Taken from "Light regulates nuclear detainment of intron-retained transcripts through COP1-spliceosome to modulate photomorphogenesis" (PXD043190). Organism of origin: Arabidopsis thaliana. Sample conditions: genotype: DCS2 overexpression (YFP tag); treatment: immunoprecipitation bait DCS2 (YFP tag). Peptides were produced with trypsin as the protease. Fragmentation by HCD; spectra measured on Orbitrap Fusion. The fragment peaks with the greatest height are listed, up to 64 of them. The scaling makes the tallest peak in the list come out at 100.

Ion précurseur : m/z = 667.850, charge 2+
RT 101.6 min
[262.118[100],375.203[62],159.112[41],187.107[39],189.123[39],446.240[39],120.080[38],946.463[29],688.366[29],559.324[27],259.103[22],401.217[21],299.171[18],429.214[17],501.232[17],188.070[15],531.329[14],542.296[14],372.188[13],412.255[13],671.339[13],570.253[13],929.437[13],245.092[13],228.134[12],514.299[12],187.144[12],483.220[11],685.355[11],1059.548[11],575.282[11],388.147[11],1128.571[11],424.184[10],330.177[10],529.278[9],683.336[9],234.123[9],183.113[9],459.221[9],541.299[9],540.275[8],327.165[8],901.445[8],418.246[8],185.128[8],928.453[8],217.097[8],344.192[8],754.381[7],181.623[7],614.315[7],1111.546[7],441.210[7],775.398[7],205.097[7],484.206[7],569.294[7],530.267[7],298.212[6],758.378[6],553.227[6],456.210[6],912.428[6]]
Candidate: FNLALESGNISVA (99%)
PTMs: none; Theoretical neutral mass: 1333.6878 Da; Share of listed intensity explained: 69%; Bonds covered: 9 of 12; Observed mass: 1333.685 Da; Specificity: one end was not made by the enzyme; Order not shown by the fragments: F1-N2, G8-N9, V12-A13
Interpreted peaks:
b2	262.118
b3	375.203
SV-CO internal	159.112
SV internal	187.107
y2	189.123
b4	446.240
imm(F)	120.080
b9	946.463
b6	688.366
b5	559.324
SGN internal	259.103
NLA internal	299.171
b4-NH3	429.214
a5	531.329
b5-NH3	542.296
SGNI internal	372.188
NLAL internal	412.255
b6-NH3	671.339
b9-NH3	929.437
b2-NH3	245.092
NL internal	228.134
b10	1059.548
ESGN internal	388.147
b11-H2O	1128.571
a2	234.123
a4	418.246
LA internal	185.128
b9-H2O	928.453
b7	775.398
LAL internal	298.212
b7-NH3	758.378